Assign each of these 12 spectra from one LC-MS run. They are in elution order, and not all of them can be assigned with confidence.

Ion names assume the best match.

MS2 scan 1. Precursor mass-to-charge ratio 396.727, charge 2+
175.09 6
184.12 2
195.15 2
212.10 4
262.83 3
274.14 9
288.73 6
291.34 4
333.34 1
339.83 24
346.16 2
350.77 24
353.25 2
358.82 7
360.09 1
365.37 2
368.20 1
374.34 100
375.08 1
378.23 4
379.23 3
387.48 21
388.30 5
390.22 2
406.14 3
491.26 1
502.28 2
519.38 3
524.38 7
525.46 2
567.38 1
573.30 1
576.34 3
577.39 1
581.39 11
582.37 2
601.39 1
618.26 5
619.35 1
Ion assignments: no ion series assigned
Suggested sequence: no reliable match

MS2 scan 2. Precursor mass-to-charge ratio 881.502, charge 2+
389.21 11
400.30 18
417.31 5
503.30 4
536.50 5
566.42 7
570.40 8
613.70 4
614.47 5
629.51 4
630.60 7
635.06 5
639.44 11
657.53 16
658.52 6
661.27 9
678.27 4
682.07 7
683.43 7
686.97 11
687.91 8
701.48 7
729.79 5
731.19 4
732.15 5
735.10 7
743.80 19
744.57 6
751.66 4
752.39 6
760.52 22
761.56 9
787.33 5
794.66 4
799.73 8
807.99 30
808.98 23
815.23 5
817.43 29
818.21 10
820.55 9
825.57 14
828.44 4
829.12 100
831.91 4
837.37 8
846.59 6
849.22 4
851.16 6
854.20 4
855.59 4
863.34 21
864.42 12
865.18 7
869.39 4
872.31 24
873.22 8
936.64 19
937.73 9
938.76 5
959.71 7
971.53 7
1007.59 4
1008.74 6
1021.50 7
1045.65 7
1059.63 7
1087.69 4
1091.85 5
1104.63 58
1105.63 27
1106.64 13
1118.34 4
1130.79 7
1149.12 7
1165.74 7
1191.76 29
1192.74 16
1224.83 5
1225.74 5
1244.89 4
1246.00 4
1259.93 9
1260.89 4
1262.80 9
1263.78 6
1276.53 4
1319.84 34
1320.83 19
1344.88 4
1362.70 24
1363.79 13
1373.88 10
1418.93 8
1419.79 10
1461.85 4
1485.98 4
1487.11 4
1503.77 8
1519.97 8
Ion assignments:
| m/z | ion |
|---|---|
| 389.21 | y(3) |
| 936.64 | y(8) |
| 1007.59 | y(9) |
| 1104.63 | y(10) |
| 1191.76 | y(11) |
| 1262.80 | y(12) |
| 1319.84 | y(13) |
| 1418.93 | y(14) |
| 1519.97 | y(15) |
| 760.52 | y(15)^2 |
| 570.40 | b(6) |
| 657.53 | b(7) |
| 825.57 | b(9) |
| 1059.63 | b(11) |
| 1130.79 | b(12) |
| 686.97 | b(14)^2 |
| 1485.98 | b(15) |
| 614.47 | y(5)-NH3 |
| 1087.69 | y(10)-NH3 |
| 639.44 | b(7)-H2O |
| 629.51 | a(7) |
| 1344.88 | a(14) |
| 872.31 | precursor-H2O^2 |
| 658.52 | b(7) iso1 |
| 937.73 | y(8) iso1 |
| 1105.63 | y(10) iso1 |
| 1192.74 | y(11) iso1 |
| 1263.78 | y(12) iso1 |
| 1320.83 | y(13) iso1 |
| 1487.11 | b(15) iso1 |
Suggested sequence: KITVGASPAPHAEILEK isolated at M+1
Confidence: 99%
Could also be: n/a
Monoisotopic mass: 1759.9832 Da
Species: Staphylococcus aureus

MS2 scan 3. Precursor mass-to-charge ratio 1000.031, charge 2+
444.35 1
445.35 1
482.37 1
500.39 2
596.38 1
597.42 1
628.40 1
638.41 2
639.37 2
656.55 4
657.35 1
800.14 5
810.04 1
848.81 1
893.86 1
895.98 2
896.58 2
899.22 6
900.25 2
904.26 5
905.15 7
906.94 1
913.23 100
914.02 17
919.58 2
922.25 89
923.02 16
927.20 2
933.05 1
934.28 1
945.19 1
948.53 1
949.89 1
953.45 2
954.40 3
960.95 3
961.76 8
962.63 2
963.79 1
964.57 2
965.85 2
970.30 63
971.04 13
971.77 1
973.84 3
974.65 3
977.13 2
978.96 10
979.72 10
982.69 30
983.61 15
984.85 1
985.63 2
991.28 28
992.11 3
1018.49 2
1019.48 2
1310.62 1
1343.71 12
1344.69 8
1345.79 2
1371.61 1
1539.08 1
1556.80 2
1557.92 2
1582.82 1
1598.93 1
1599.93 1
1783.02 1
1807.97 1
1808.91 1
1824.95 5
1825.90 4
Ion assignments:
| m/z | ion |
|---|---|
| 656.55 | y(5) |
| 1343.71 | b(12) |
| 800.14 | b(14)^2 |
| 1824.95 | b(16) |
| 913.23 | b(16)^2 |
| 991.28 | precursor-H2O^2 |
| 1344.69 | b(12) iso1 |
| 1825.90 | b(16) iso1 |
Suggested sequence: [+57.0215]-RVGGSNYQVPVEVRPER
Confidence: 50%
Could also be: n/a

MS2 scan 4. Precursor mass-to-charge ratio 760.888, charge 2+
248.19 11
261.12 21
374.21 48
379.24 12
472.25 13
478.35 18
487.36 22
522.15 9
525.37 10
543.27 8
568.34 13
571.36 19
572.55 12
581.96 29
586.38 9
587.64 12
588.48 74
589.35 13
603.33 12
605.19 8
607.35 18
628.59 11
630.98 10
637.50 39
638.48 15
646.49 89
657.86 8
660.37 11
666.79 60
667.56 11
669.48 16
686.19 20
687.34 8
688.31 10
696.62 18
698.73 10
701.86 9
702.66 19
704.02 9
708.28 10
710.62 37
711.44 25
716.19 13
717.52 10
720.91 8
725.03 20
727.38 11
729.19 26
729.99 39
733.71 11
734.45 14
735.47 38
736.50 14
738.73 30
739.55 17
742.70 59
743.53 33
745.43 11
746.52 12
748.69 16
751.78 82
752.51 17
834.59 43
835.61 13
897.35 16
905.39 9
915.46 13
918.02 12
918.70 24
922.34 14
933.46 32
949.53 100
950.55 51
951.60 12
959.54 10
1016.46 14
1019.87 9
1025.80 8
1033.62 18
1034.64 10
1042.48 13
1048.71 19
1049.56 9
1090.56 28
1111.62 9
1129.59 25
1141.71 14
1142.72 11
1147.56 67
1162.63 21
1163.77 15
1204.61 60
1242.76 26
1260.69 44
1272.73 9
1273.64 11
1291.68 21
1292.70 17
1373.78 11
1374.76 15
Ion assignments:
| m/z | ion |
|---|---|
| 248.19 | y(2) |
| 379.24 | y(3) |
| 478.35 | y(4) |
| 607.35 | y(5) |
| 735.47 | y(6) |
| 834.59 | y(7) |
| 949.53 | y(8) |
| 1048.71 | y(9) |
| 1162.63 | y(10) |
| 581.96 | y(10)^2 |
| 1291.68 | y(11) |
| 646.49 | y(11)^2 |
| 472.25 | b(4) |
| 571.36 | b(5) |
| 686.19 | b(6) |
| 1042.48 | b(9) |
| 1141.71 | b(10) |
| 1272.73 | b(11) |
| 1373.78 | b(12) |
| 543.27 | a(5) |
| 751.78 | precursor-H2O^2 |
| 687.34 | b(6) iso1 |
| 736.50 | y(6) iso1 |
| 835.61 | y(7) iso1 |
| 950.55 | y(8) iso1 |
| 1049.56 | y(9) iso1 |
| 1142.72 | b(10) iso1 |
| 1163.77 | y(10) iso1 |
| 1292.70 | y(11) iso1 |
Suggested sequence: VEENVDVKEVMTK isolated at M+1
Confidence: 99%
Could also be: n/a
Monoisotopic mass: 1518.7600 Da
Species: Staphylococcus aureus

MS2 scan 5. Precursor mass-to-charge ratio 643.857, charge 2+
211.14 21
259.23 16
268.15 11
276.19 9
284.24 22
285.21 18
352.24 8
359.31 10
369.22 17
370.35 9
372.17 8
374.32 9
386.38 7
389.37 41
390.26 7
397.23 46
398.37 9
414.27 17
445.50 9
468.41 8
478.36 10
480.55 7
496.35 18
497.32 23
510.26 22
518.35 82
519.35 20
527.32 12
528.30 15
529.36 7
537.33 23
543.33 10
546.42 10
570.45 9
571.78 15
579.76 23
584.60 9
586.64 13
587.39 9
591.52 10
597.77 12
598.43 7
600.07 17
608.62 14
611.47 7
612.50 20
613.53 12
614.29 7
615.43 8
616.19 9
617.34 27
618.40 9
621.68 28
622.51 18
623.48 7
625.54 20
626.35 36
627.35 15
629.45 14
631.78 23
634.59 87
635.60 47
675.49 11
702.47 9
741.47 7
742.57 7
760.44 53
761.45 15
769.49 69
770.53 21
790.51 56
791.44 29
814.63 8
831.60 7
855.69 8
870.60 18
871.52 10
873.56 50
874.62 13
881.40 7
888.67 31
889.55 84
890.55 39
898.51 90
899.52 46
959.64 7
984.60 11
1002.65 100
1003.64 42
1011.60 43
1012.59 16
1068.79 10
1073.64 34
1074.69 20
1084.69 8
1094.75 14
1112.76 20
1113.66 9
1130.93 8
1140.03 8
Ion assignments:
| m/z | ion |
|---|---|
| 276.19 | y(2) |
| 389.37 | y(3) |
| 518.35 | y(4) |
| 760.44 | y(6) |
| 873.56 | y(7) |
| 1002.65 | y(8) |
| 285.21 | b(2) |
| 414.27 | b(3) |
| 527.32 | b(4) |
| 769.49 | b(6) |
| 898.51 | b(7) |
| 1011.60 | b(8) |
| 1112.76 | b(9) |
| 259.23 | y(2)-NH3 |
| 984.60 | y(8)-H2O |
| 268.15 | b(2)-NH3 |
| 397.23 | b(3)-NH3 |
| 510.26 | b(4)-NH3 |
| 881.40 | b(7)-NH3 |
| 386.38 | a(3) |
| 741.47 | a(6) |
| 634.59 | precursor-H2O^2 |
| 390.26 | y(3) iso1 |
| 398.37 | b(3)-NH3 iso1 |
| 519.35 | y(4) iso1 |
| 761.45 | y(6) iso1 |
| 770.53 | b(6) iso1 |
| 874.62 | y(7) iso1 |
| 899.52 | b(7) iso1 |
| 1003.64 | y(8) iso1 |
| 1012.59 | b(8) iso1 |
| 1113.66 | b(9) iso1 |
Suggested sequence: [+57.0215]-AREIIEEITR
Confidence: 75%
Could also be: n/a

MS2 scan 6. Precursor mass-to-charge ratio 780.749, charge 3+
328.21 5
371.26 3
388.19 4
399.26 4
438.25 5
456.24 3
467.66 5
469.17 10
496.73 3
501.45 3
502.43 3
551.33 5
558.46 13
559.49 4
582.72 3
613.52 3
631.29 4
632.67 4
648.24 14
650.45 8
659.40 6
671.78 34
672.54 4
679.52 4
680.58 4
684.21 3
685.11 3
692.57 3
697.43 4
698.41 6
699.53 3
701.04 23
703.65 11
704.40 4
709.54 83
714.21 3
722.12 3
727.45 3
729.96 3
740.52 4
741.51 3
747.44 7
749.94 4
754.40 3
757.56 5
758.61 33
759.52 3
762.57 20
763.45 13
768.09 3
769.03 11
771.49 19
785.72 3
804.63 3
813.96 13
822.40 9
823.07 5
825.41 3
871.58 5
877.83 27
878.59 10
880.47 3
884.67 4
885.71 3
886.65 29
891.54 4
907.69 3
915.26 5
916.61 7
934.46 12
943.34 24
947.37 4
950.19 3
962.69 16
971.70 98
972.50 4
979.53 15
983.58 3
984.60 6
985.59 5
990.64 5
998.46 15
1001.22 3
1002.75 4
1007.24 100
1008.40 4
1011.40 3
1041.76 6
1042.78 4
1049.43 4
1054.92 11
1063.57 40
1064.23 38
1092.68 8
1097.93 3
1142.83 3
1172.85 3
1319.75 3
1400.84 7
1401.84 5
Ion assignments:
| m/z | ion |
|---|---|
| 659.40 | y(5) |
| 934.46 | y(7) |
| 1400.84 | y(11) |
| 701.04 | y(11)^2 |
| 758.61 | y(12)^2 |
| 822.40 | y(13)^2 |
| 886.65 | y(14)^2 |
| 943.34 | y(15)^2 |
| 971.70 | y(16)^2 |
| 648.24 | y(16)^3 |
| 1007.24 | y(17)^2 |
| 671.78 | y(17)^3 |
| 1063.57 | y(18)^2 |
| 709.54 | y(18)^3 |
| 328.21 | b(3) |
| 399.26 | b(4) |
| 456.24 | b(5) |
| 697.43 | b(7) |
| 825.41 | b(8) |
| 962.69 | y(16)-H2O^2 |
| 438.25 | b(5)-H2O |
| 551.33 | b(6)-H2O |
| 703.65 | b(13)^2 or y(18)-H2O^3 |
| 877.83 | y(14)-H2O^2 or y(14)-NH3^2 |
| 998.46 | y(17)-NH3^2 or y(17)-H2O^2 |
| 1054.92 | y(18)-H2O^2 or y(18)-NH3^2 |
| 1401.84 | y(11) iso1 |
Suggested sequence: TLLAGLQQN[+0.9840]HTLDFQEQVRK
Confidence: 85%
Could also be: TLLAGLQQ[+0.9840]NHTLDFQEQVRK (confidence 5%)
Monoisotopic mass: 2339.2234 Da
Species: Staphylococcus aureus

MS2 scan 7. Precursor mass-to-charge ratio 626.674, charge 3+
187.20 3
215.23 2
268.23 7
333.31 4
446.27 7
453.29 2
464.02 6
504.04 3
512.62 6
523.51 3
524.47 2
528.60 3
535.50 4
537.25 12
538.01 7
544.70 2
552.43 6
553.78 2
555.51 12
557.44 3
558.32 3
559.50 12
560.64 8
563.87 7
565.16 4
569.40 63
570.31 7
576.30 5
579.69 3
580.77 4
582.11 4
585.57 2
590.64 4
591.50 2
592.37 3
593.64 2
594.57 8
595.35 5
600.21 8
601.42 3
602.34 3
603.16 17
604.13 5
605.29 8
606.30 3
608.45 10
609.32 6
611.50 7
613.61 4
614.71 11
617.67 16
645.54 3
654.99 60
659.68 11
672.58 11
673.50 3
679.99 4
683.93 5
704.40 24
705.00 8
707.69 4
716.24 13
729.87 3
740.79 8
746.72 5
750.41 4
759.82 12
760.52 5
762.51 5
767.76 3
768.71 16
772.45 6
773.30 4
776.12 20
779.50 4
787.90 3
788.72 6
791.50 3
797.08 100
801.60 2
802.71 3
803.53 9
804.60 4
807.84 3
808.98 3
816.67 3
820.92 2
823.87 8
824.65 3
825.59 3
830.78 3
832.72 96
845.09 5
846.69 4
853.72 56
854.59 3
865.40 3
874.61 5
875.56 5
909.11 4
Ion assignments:
| m/z | ion |
|---|---|
| 569.40 | y(10)^2 |
| 654.99 | y(12)^2 |
| 704.40 | y(13)^2 |
| 768.71 | y(14)^2 |
| 797.08 | y(15)^2 |
| 853.72 | y(16)^2 |
| 603.16 | y(17)^3 |
| 672.58 | b(13)-H2O^2 |
Suggested sequence: ATIGQVGNLQHELVN[+0.9840]VGK
Confidence: 70%
Could also be: ATIGQVGNLQ[+0.9840]HELVNVGK (confidence 20%)
Species: Staphylococcus aureus

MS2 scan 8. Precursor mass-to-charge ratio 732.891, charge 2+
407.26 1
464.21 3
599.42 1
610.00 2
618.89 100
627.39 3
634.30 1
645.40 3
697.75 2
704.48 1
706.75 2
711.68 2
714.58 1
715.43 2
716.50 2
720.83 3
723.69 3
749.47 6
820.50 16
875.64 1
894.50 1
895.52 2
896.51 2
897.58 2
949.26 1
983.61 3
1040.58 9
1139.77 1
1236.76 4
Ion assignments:
| m/z | ion |
|---|---|
| 749.47 | y(6) |
| 820.50 | y(7) |
| 983.61 | y(8) |
| 1040.58 | y(9) |
| 1236.76 | y(11) |
| 618.89 | y(11)^2 |
| 645.40 | b(6) |
| 407.26 | b(4)-H2O |
| 464.21 | b(5)-H2O |
| 627.39 | b(6)-H2O |
Suggested sequence: EVPVGYAN[+0.9840]NFLLK
Confidence: 80%
Could also be: EVPVGYANN[+0.9840]FLLK (confidence 15%)
Species: Staphylococcus aureus

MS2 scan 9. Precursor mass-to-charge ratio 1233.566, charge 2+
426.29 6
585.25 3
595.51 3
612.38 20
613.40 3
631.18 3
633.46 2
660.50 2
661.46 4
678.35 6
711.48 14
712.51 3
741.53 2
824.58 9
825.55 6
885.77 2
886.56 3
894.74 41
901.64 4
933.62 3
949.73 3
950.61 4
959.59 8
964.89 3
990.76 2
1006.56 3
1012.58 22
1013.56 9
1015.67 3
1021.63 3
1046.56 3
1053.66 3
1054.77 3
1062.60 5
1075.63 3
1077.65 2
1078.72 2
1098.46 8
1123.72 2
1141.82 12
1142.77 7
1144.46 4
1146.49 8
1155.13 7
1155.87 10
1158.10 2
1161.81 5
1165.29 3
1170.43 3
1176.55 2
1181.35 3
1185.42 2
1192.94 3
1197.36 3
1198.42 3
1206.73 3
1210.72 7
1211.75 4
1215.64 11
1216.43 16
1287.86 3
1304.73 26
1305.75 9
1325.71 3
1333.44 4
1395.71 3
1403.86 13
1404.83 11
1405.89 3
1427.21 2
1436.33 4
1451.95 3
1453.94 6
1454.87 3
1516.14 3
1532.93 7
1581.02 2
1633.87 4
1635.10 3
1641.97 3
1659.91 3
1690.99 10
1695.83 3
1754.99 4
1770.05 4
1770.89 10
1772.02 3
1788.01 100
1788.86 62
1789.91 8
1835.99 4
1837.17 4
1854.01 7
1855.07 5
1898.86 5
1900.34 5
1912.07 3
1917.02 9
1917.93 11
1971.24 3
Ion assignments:
| m/z | ion |
|---|---|
| 426.29 | y(3) |
| 612.38 | y(5) |
| 711.48 | y(6) |
| 824.58 | y(7) |
| 1012.58 | y(9) |
| 1141.82 | y(10) |
| 1304.73 | y(11) |
| 1403.86 | y(12) |
| 1532.93 | y(13) |
| 1633.87 | y(14) |
| 1690.99 | y(15) |
| 1788.01 | y(16) |
| 894.74 | y(16)^2 |
| 1917.02 | y(17) |
| 1098.46 | y(19)^2 |
| 1155.13 | y(20)^2 |
| 678.35 | b(6) |
| 933.62 | b(9) |
| 1062.60 | b(10) |
| 1161.81 | b(11) |
| 1641.97 | b(15) |
| 1754.99 | b(16) |
| 1854.01 | b(17) |
| 1123.72 | y(10)-H2O |
| 1770.05 | y(16)-H2O |
| 1770.89 | y(16)-NH3 |
| 660.50 | b(6)-H2O |
| 661.46 | b(6)-NH3 |
| 1835.99 | b(17)-H2O |
| 613.40 | y(5) iso1 |
| 712.51 | y(6) iso1 |
| 825.55 | y(7) iso1 |
| 1013.56 | y(9) iso1 |
| 1142.77 | y(10) iso1 |
| 1305.75 | y(11) iso1 |
| 1404.83 | y(12) iso1 |
| 1772.02 | y(16)-NH3 iso1 |
| 1788.86 | y(16) iso1 |
| 1837.17 | b(17)-H2O iso1 |
| 1855.07 | b(17) iso1 |
| 1917.93 | y(17) iso1 |
Suggested sequence: GVNFMEPGTEVYEGMIVGEHNR isolated at M+1
Confidence: 99%
Could also be: n/a
Monoisotopic mass: 2464.1151 Da
Species: Staphylococcus aureus

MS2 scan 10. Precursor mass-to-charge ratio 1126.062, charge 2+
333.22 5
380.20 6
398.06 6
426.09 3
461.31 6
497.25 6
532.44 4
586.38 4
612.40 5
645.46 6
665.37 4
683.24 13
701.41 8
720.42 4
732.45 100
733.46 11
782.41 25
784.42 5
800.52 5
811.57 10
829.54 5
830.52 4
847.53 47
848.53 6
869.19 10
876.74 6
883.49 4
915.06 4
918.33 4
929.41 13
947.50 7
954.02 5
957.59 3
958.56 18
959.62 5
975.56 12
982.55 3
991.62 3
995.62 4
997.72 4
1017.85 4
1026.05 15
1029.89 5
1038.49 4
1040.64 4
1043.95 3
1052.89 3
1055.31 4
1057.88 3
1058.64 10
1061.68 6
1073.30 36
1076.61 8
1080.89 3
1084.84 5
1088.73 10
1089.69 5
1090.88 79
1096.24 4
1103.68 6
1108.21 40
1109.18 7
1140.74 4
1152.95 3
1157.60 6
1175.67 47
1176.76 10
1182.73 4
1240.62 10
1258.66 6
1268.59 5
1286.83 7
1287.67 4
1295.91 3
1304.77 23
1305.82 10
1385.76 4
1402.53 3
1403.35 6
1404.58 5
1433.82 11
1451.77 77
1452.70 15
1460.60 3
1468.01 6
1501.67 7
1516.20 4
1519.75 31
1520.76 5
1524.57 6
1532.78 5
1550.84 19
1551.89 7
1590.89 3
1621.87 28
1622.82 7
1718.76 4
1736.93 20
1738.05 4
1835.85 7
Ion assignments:
| m/z | ion |
|---|---|
| 333.22 | y(3) |
| 461.31 | y(4) |
| 532.44 | y(5) |
| 645.46 | y(6) |
| 732.45 | y(7) |
| 847.53 | y(8) |
| 975.56 | y(9) |
| 1088.73 | y(10) |
| 1175.67 | y(11) |
| 1304.77 | y(12) |
| 1451.77 | y(13) |
| 1550.84 | y(14) |
| 1621.87 | y(15) |
| 811.57 | y(15)^2 |
| 1736.93 | y(16) |
| 869.19 | y(16)^2 |
| 954.02 | y(18)^2 |
| 1026.05 | y(20)^2 |
| 1061.68 | y(21)^2 |
| 701.41 | b(8) |
| 800.52 | b(9) |
| 947.50 | b(10) |
| 1076.61 | b(11) |
| 1519.75 | b(15) |
| 829.54 | y(8)-H2O |
| 957.59 | y(9)-H2O |
| 958.56 | y(9)-NH3 |
| 1157.60 | y(11)-H2O |
| 1433.82 | y(13)-H2O |
| 1532.78 | y(14)-H2O |
| 497.25 | b(6)-H2O |
| 612.40 | b(7)-H2O |
| 683.24 | b(8)-H2O |
| 782.41 | b(9)-H2O |
| 929.41 | b(10)-H2O |
| 1058.64 | b(11)-H2O |
| 1258.66 | b(13)-H2O |
| 1501.67 | b(15)-H2O |
| 733.46 | y(7) iso1 |
| 848.53 | y(8) iso1 |
| 959.62 | y(9)-NH3 iso1 |
| 1089.69 | y(10) iso1 |
| 1176.76 | y(11) iso1 |
| 1305.82 | y(12) iso1 |
| 1452.70 | y(13) iso1 |
| 1520.76 | b(15) iso1 |
| 1551.89 | y(14) iso1 |
| 1622.82 | y(15) iso1 |
| 1738.05 | y(16) iso1 |
Suggested sequence: EAGSAVDAVFESIQN[+0.9840]SLAKGEK
Confidence: 99%
Could also be: n/a
Monoisotopic mass: 2250.1016 Da
Species: Staphylococcus aureus

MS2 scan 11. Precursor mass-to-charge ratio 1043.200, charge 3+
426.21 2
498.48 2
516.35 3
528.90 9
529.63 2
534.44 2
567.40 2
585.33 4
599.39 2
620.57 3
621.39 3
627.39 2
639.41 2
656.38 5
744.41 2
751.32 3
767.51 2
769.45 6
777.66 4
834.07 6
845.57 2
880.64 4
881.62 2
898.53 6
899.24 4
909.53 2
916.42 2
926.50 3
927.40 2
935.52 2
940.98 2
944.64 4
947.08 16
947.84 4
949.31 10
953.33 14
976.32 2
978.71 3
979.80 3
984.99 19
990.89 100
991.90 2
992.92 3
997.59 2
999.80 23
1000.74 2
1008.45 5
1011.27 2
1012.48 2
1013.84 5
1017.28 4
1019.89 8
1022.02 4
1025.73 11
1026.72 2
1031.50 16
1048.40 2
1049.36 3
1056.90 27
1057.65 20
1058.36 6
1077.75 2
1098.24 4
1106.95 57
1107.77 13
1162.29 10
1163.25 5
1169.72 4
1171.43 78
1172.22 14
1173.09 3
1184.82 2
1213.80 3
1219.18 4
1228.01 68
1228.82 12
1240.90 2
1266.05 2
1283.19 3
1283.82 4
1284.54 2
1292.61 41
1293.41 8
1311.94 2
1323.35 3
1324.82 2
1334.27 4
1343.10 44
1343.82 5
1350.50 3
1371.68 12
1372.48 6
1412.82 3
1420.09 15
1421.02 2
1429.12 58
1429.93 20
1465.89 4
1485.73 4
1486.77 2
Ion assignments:
| m/z | ion |
|---|---|
| 528.90 | y(9)^2 |
| 1169.72 | y(10) |
| 1240.90 | y(11) |
| 949.31 | y(17)^2 |
| 999.80 | y(18)^2 |
| 1057.65 | y(19)^2 |
| 1106.95 | y(20)^2 |
| 1171.43 | y(21)^2 |
| 1228.01 | y(22)^2 |
| 1292.61 | y(23)^2 |
| 1343.10 | y(24)^2 |
| 1371.68 | y(25)^2 |
| 1429.12 | y(26)^2 |
| 990.89 | y(27)^3 |
| 944.64 | b(18)^2 |
| 947.08 | y(26)-H2O^3 |
| 426.21 | b(5)-NH3 |
Suggested sequence: ASLNGTELEVDTTEIQN[+0.9840]AALPNNKVESLR
Confidence: 35%
Could also be: ASLNGTELEVDTTEIQ[+0.9840]NAALPNNKVESLR (confidence 15%)

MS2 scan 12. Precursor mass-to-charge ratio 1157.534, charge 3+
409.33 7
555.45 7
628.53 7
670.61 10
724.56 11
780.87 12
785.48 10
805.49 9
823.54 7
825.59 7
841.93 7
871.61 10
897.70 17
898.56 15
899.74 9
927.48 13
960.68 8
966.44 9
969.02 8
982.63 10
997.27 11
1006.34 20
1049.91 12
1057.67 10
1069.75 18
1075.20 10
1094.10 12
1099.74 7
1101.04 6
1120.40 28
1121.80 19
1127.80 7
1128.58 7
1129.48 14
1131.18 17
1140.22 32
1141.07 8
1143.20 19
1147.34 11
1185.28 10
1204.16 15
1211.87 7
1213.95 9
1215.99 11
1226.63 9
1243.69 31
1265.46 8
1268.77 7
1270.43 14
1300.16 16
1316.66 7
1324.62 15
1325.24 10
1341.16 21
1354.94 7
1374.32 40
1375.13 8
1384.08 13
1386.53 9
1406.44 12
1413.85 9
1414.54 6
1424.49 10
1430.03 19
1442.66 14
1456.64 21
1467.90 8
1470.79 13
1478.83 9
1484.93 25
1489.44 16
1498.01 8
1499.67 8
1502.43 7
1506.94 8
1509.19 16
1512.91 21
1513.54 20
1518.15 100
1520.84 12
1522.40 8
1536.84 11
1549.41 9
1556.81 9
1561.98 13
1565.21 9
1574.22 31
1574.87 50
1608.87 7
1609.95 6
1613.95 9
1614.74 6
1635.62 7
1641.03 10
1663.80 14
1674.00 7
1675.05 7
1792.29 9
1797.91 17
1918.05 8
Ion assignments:
| m/z | ion |
|---|---|
| 670.61 | y(6) |
| 785.48 | y(7) |
| 1243.69 | y(11) |
| 841.93 | y(14)^2 |
| 1797.91 | y(15) |
| 1324.62 | y(22)^2 |
| 1374.32 | y(23)^2 |
| 1489.44 | y(25)^2 |
| 1518.15 | y(26)^2 |
| 1574.22 | y(27)^2 |
| 724.56 | b(7) |
| 823.54 | b(8) |
| 1674.00 | b(15) |
| 1226.63 | y(11)-NH3 |
| 805.49 | b(8)-H2O |
| 1413.85 | b(13)-H2O |
| 1918.05 | b(17)-H2O |
| 409.33 | a(4) |
| 1049.91 | b(18)^2 or y(27)^3 |
| 1430.03 | b(25)^2 or y(24)-H2O^2 |
| 1675.05 | b(15) iso1 |
Suggested sequence: LPIIGTEVYDESNEIDFYEDTEIN[+0.9840]GSHIEK
Confidence: 90%
Could also be: n/a
Monoisotopic mass: 3469.5937 Da
Species: Staphylococcus aureus

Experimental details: This one is from Staphylococcus aureus subsp. aureus str. Newman. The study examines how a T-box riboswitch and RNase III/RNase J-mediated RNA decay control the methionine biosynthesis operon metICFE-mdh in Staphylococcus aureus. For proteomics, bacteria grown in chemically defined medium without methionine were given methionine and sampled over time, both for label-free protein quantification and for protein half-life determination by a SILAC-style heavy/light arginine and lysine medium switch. Experimental condition: strain: Newman; material: cells; medium: chemically defined medium without methionine; treatment: methionine addition after methionine deprivation; dose: 10 mM methionine; time: 240 min after methionine addition; method: Orbitrap Elite, label-free. The proteins were cleaved with trypsin. Spectra were acquired by CID fragmentation. Fragment tolerance: 0.5 m/z.